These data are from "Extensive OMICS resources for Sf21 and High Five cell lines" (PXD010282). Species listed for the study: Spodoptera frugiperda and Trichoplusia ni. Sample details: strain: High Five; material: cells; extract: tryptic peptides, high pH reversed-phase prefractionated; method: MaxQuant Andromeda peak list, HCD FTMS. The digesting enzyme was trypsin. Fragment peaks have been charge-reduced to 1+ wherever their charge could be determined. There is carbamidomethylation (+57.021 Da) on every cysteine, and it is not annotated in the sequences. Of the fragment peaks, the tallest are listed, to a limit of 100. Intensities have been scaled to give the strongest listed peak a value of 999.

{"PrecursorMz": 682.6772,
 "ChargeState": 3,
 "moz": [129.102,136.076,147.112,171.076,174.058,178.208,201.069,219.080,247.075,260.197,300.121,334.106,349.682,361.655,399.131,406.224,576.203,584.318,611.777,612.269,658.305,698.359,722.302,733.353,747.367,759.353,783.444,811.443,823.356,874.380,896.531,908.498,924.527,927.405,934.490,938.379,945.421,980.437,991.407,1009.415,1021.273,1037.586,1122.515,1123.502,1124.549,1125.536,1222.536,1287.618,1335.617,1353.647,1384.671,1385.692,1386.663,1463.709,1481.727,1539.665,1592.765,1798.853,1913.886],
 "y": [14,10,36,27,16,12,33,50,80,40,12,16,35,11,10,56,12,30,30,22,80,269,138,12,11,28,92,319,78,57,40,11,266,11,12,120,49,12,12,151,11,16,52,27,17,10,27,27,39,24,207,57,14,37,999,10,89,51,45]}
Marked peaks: 147.112 -> y1, 722.302 -> y6, 361.655 -> y6++, 823.356 -> y7, 938.379 -> y8, 1009.415 -> y9, 584.318 -> b5, 698.359 -> b6, 349.682 -> b6++, 811.443 -> b7, 406.224 -> b7++, 924.527 -> b8, 129.102 -> y1-H2O, 658.305 -> y6-CH4SO, 759.353 -> y7-CH4SO, 874.380 -> y8-CH4SO, 945.421 -> y9-CH4SO, 991.407 -> y9-H2O, 783.444 -> a7, 896.531 -> a8
Peptide call: RIENANILIAN[Deamidated]TPM[Oxidation]DTDK [50%] or RLENANILIAN[Deamidated]TPM[Oxidation]DTDK [50%]
Precursor neutral mass: 2045.010 Da